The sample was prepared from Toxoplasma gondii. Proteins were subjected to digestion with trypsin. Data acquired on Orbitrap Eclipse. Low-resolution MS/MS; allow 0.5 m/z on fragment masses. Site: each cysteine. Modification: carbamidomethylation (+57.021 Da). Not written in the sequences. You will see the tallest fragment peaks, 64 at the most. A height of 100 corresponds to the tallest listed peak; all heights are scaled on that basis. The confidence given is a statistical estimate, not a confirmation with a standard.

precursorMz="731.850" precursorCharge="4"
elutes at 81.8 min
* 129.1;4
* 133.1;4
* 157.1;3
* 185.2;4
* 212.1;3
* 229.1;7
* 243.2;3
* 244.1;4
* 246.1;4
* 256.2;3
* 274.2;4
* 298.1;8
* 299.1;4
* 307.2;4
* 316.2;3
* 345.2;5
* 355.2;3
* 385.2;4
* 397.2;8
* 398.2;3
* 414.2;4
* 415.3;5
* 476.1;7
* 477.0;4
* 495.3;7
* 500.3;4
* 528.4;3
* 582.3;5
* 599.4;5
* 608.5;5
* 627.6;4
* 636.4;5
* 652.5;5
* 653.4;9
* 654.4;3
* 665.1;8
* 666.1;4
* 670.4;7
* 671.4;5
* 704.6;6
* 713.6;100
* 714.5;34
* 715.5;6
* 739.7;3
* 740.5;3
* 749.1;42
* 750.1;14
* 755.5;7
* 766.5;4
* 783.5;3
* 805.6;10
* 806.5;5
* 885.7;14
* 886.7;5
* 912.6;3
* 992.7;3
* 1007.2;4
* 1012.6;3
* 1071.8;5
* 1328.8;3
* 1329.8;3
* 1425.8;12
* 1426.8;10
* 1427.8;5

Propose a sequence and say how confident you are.
NNSVLAALEDQCLAPGGSDEKFLSTCK
Confidence in the match: firm

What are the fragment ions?
229.1 [b2] | 298.1 [b3-H2O] | 307.2 [y2] | 316.2 [b3] | 397.2 [b4-H2O] | 415.3 [b4] | 495.3 [y4] | 528.4 [b5] | 582.3 [b6-NH3] | 599.4 [b6] | 608.5 [y5] | 636.4 [y11^2] | 652.5 [b7-H2O] | 653.4 [b7-NH3] | 654.4 [b7-NH3 M+1] | 665.1 [y12^2] | 670.4 [b7] | 713.6 [y13^2] | 749.1 [y14^2] | 755.5 [y6] | 766.5 [b8-NH3] | 783.5 [b8] | 805.6 [y15^2] | 885.7 [y16^2] | 912.6 [b9] | 1007.2 [y18^2] | 1012.6 [y8] | 1328.8 [y12] | 1329.8 [y12 M+1] | 1425.8 [y13] | 1426.8 [y13 M+1]

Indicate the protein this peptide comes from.
Myosin-A (O00934), residues 537 to 563.

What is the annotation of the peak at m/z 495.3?
Assignment for m/z 495.3: y4, i.e. the last 4 residues (STCK), charge 1+.